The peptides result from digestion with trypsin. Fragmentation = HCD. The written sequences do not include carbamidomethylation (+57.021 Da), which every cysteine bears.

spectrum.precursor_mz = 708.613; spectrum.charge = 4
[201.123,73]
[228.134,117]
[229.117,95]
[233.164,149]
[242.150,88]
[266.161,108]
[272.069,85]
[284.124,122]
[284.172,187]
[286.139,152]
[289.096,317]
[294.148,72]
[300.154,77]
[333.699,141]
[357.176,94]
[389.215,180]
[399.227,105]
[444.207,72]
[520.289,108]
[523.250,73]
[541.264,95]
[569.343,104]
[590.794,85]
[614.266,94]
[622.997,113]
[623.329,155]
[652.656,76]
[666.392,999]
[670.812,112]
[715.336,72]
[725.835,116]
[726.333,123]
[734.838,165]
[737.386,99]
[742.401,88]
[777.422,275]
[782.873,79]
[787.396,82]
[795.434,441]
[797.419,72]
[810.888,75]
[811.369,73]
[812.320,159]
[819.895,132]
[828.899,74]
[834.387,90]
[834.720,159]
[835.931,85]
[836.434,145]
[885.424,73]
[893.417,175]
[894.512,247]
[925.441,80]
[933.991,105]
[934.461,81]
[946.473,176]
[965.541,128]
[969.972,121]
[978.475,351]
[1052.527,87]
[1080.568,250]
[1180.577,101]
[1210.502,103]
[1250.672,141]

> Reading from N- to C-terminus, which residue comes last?
The residue is lysine (K).

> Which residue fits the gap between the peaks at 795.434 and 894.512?
Between the peaks lies a gap of 99.078, matching valine (V), for which the residue mass is 99.068.

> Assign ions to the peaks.
m/z 284.172: y_2
m/z 569.343: y_5
m/z 666.392: y_6
m/z 333.699: y_6++
m/z 795.434: y_7
m/z 894.512: y_8
m/z 965.541: y_9
m/z 1080.568: y_10
m/z 1250.672: y_12
m/z 289.096: b_2
m/z 614.266: b_11++
m/z 670.812: b_12++
m/z 734.838: b_13++
m/z 819.895: b_15++
m/z 266.161: y_2-H2O
m/z 777.422: y_7-H2O
m/z 389.215: y_7-H2O++
m/z 272.069: b_2-NH3
m/z 812.320: b_7-NH3
m/z 1210.502: b_11-NH3
m/z 725.835: b_13-H2O++
m/z 726.333: b_13-NH3++
m/z 782.873: b_14-NH3++
m/z 810.888: b_15-H2O++
m/z 925.441: b_17-NH3++
m/z 201.123: internal DL-CO
m/z 229.117: internal DL
m/z 242.150: internal LQ
m/z 284.124: internal PGE
m/z 286.139: internal GLD
m/z 300.154: internal LDA
m/z 357.176: internal DLQ
m/z 444.207: internal GEKE
m/z 520.289: internal PTALH
m/z 541.264: internal PGEKE

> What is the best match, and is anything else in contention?
QCPGEKEPVSDLQLGLDAVEPTALHK
Reliability: almost certain

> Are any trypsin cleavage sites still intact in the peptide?
The chain stayed uncut after K6, which makes 1.

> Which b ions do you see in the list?
b2, b11, b12, b13 and b15.

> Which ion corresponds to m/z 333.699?
It is y_6++ at m/z 333.699: the last 6 residues (PTALHK), charge 2+.